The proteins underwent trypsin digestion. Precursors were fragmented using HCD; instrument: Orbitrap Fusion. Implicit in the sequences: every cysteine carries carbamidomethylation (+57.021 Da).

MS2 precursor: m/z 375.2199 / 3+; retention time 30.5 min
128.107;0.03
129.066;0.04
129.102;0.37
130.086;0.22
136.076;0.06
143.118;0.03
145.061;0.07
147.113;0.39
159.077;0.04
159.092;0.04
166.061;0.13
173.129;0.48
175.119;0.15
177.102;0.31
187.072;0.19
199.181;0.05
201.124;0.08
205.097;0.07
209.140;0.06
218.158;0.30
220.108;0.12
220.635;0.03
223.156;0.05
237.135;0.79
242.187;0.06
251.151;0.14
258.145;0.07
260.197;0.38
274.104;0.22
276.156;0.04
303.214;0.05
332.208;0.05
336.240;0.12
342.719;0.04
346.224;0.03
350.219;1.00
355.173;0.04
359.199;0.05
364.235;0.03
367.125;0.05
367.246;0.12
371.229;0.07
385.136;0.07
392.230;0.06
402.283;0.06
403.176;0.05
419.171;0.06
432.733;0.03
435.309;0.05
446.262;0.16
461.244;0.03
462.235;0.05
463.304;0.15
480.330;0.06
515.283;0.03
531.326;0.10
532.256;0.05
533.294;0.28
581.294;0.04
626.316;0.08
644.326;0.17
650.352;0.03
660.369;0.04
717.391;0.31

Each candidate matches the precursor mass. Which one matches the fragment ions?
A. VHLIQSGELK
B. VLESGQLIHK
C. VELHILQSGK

Best fit: A
Per candidate, the matched b and y ions number 8 for A, 1 for B and 1 for C.

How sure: 0.99
What each peak is: 147.11 -> y1 +K; 260.20 -> y2 +L; 446.26 -> y4 +GE; 533.29 -> y5 +S; 237.14 -> b2 +VH; 350.22 -> b3 +L; 463.30 -> b4 +I; 432.73 -> b8++; 129.10 -> y1-H2O; 130.09 -> y1-NH3; 242.19 -> y2-H2O; 371.23 -> y3-H2O; 515.28 -> y5-H2O; 258.15 -> y5-H2O++; 644.33 -> y6-NH3; 332.21 -> b3-H2O; 209.14 -> a2; 435.31 -> a4; 145.06 -> internal SG; 159.08 -> internal GE-CO; 187.07 -> internal GE; 223.16 -> internal HL-CO; 251.15 -> internal HL; 274.10 -> internal SGE; 364.24 -> internal HLI
Likely also present: SLGFGEEVKR (3+, m/z 374.54): 175.12 -> y1; 201.12 -> b2; 303.21 -> y2; 402.28 -> y3; 462.24 -> b5; 531.33 -> y4; 660.37 -> y5; 717.39 -> y6